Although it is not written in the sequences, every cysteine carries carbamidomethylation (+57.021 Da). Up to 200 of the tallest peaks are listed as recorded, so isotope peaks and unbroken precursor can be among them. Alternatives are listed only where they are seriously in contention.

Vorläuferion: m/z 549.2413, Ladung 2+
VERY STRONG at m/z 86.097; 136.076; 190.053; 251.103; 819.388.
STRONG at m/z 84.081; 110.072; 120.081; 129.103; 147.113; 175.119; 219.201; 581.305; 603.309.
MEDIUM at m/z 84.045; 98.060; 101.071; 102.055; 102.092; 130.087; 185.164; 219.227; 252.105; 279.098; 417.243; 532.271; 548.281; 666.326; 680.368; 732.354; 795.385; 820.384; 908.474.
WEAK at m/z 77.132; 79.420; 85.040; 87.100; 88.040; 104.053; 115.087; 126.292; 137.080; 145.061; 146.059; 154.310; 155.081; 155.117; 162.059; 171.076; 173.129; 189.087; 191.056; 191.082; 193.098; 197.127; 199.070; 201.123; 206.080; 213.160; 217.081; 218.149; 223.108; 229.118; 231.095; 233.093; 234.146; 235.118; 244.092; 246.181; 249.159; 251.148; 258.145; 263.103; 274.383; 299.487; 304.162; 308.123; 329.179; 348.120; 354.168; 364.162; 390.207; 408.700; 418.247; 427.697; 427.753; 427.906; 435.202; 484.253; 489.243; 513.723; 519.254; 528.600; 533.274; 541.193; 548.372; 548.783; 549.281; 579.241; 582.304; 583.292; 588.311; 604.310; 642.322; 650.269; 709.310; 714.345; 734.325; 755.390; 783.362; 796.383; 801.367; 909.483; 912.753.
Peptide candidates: {"DYSEADLER": "confident, 99%"}
PTMs: none | Calculated monoisotopic mass: 1096.4673 Da | Precursor mass error: +0.7 ppm | Backbone bonds with an ion: 7 of 8 | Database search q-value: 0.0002 | Protein match: LDLR chaperone boca (boca, Q8T9B6) | Residues: 36-44 | Measured neutral mass: 1096.468 Da
Assignments: 84.05 -> E-H2O immonium; 86.10 -> L/I immonium; 87.10 -> L/I immonium 13C; 88.04 -> a1; 102.06 -> E immonium; 136.08 -> Y immonium; 137.08 -> Y immonium 13C; 175.12 -> y1; 189.09 -> internal-SE-CO; 199.07 -> internal-SE-H2O; 201.12 -> internal-DL-CO; 217.08 -> internal-SE; 229.12 -> internal-DL; 251.10 -> a2; 252.11 -> a2 13C; 279.10 -> b2; 304.16 -> y2; 348.12 -> b3-H2O; 417.24 -> y3; 418.25 -> y3 13C; 532.27 -> y4; 533.27 -> y4 13C; 603.31 -> y5; 604.31 -> y5 13C; 714.35 -> y6-H2O; 732.35 -> y6; 801.37 -> y7-H2O; 819.39 -> y7; 820.38 -> y7 13C

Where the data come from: Species sampled: Drosophila melanogaster. Recorded for this sample: material: flight muscle. The peptides come from proteins digested with trypsin. Recorded with HCD fragmentation (instrument: Q Exactive HF).